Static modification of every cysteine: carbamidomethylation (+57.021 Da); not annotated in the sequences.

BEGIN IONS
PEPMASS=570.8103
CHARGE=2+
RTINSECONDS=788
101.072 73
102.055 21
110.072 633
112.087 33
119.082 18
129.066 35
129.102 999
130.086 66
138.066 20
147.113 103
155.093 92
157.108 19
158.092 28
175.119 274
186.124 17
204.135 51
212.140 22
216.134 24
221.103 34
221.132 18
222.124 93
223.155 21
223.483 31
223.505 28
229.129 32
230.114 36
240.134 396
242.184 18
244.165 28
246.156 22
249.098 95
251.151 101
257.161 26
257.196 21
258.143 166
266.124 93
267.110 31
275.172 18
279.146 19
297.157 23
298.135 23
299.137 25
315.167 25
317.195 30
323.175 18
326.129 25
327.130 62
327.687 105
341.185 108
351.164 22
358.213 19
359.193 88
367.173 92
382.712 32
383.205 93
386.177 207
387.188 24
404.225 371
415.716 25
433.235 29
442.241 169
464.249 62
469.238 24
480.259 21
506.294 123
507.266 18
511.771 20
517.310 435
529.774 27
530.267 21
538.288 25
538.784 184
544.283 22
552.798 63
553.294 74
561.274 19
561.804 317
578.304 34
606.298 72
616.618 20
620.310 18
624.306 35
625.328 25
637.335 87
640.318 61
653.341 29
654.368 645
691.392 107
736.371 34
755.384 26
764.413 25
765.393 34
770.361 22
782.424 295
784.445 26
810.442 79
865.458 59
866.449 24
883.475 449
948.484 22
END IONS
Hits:
- EKTQHLSAAR, probability 0.99
Modifications: none; Elemental formula: C47H81N17O16; Calculated mass: 1139.6047 Da; Intensity explained: 63%; Bonds covered: 9 of 9; From protein: Spectrin beta chain, erythrocytic (SPTB, P11277); Species: Homo sapiens; Measured neutral mass: 1139.606 Da; Stretches of unproven order: none
Identified fragments: {"101.072": "immonium Q", "102.055": "a1", "110.072": "immonium H", "112.087": "immonium R-17", "157.108": "y1-18", "158.092": "y1-17", "175.119": "y1", "223.155": "internal HL-28", "229.129": "y2-17", "230.114": "internal TQ", "240.134": "b2-18", "246.156": "y2", "251.151": "internal HL", "258.143": "b2", "266.124": "internal QH", "317.195": "y3", "327.687": "y6^2", "341.185": "b3-18", "359.193": "b3", "367.173": "internal TQH", "382.712": "y7-18^2", "383.205": "y7-17^2", "404.225": "y4", "433.235": "y8-18^2", "442.241": "y8^2", "469.238": "b4-18", "480.259": "internal TQHL", "506.294": "y9^2", "517.310": "y5", "561.804": "parent-18^2", "606.298": "b5-18", "624.306": "b5", "637.335": "y6-17", "654.368": "y6", "764.413": "y7-18", "765.393": "y7-17", "782.424": "y7", "865.458": "y8-18", "866.449": "y8-17", "883.475": "y8", "948.484": "b9-18"}

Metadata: Source organism: Homo sapiens. Recorded for this sample: material: liver tissue; method: LC-MS/MS, Q Exactive HF. Cleaved with trypsin. Fragmentation | HCD.